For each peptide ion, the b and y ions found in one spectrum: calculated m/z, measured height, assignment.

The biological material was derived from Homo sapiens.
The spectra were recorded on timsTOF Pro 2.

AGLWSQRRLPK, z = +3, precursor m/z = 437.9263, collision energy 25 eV
399.259   690 "y6(2+)", 442.775   999 "y7(2+)", 535.815   887 "y8(2+)", 592.357   664 "y9(2+)", 620.867   500 "y10(2+)", 797.510   184 "y6"

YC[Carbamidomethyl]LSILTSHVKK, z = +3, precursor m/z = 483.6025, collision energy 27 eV
275.208   425 "y2", 324.101   261 "b2", 374.276   298 "y3", 406.753   466 "y7(2+)", 463.295   999 "y8(2+)", 506.811   608 "y9(2+)", 511.335   343 "y4", 524.217   421 "b4"
563.353   518 "y10(2+)", 598.367   224 "y5", 643.368   391 "y11(2+)", 651.847   444 "b11(2+)", 699.415   138 "y6", 812.499   145 "y7", 925.583   679 "y8", 1012.615   343 "y9"

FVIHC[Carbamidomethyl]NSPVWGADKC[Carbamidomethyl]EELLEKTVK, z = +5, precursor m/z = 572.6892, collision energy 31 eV
475.324   369 "y4", 478.226   677 "b8(2+)", 497.287   577 "b4", 544.814   664 "y9(2+)", 604.366   811 "y5", 624.829   496 "y10(2+)", 688.876   999 "y11(2+)", 717.451   342 "y6"
746.390   818 "y12(2+)", 771.361   577 "b6", 781.908   885 "y13(2+)", 810.419   959 "y14(2+)", 830.535   396 "y7", 858.393   617 "b7", 952.993   677 "y16(2+)", 959.577   677 "y8"
1015.448   469 "b17(2+)", 1054.514   490 "b9", 1248.650   483 "y10", 1483.679   402 "b13"

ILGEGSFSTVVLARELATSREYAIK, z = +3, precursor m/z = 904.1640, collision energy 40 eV
704.361   564 "b7", 779.441   360 "y6", 810.957   619 "y14(2+)", 866.473   177 "y7", 1038.558   462 "y9", 1077.599   856 "y19(2+)", 1121.115   340 "y20(2+)", 1149.626   489 "y21(2+)"
1151.642   720 "y10", 1214.148   999 "y22(2+)", 1242.658   659 "y23(2+)", 1282.690   571 "b24(2+)", 1299.200   353 "y24(2+)"

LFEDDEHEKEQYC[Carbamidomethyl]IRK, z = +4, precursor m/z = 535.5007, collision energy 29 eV
261.160   345 "b2", 416.298   287 "y3", 434.229   518 "y6(2+)", 498.750   500 "y7(2+)", 562.798   496 "y8(2+)", 572.251   338 "b9(2+)", 576.329   782 "y4", 627.319   371 "y9(2+)"
695.848   999 "y10(2+)", 739.392   338 "y5", 760.370   441 "y11(2+)", 817.883   228 "y12(2+)", 867.451   408 "y6", 875.397   316 "y13(2+)", 939.918   320 "y14(2+)", 996.493   301 "y7"
1124.588   206 "y8", 1253.631   316 "y9"

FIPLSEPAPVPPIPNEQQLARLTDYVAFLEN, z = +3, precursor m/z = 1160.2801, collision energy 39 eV
375.187   544 "y3", 522.256   513 "y4", 558.329   285 "b5", 593.293   999 "y5", 687.371   576 "b6", 692.361   639 "y6", 855.425   439 "y7", 855.461   814 "b8"
970.452   344 "y8", 1051.582   460 "b10", 1061.034   455 "y18(2+)", 1071.499   338 "y9", 1117.576   518 "y19(2+)", 1148.635   233 "b11", 1184.583   48 "y10", 1204.670   428 "b22(2+)"
1214.629   423 "y21(2+)", 1245.688   619 "b12", 1312.690   217 "y23(2+)", 1312.708   449 "b24(2+)", 1358.772   280 "b13", 1394.239   280 "b25(2+)", 1396.734   576 "y25(2+)", 1411.722   122 "y12"
1443.774   465 "b26(2+)", 1461.256   317 "y26(2+)", 1479.292   360 "b27(2+)", 1552.826   185 "b28(2+)", 1609.368   428 "b29(2+)", 1609.840   645 "y29(2+)"

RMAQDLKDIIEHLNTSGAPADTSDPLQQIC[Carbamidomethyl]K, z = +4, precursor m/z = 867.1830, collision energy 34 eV
307.143   484 "y2", 443.744   202 "y7(2+)", 501.258   399 "y8(2+)", 544.774   596 "y9(2+)", 548.286   511 "y4", 595.298   479 "y10(2+)", 602.271   524 "b5", 652.811   291 "y11(2+)"
657.348   529 "b11(2+)", 676.345   318 "y5", 736.856   372 "y13(2+)", 789.429   358 "y6", 843.451   242 "b7", 886.482   488 "y7", 889.965   515 "b15(2+)", 997.510   999 "b18(2+)"
1001.508   408 "y8", 1081.555   363 "b20(2+)", 1088.541   390 "y9", 1139.068   443 "b21(2+)", 1189.588   390 "y10", 1189.592   291 "b22(2+)", 1233.108   627 "b23(2+)", 1290.622   336 "b24(2+)"
1304.615   264 "y11", 1472.705   296 "y13", 1563.831   166 "b13"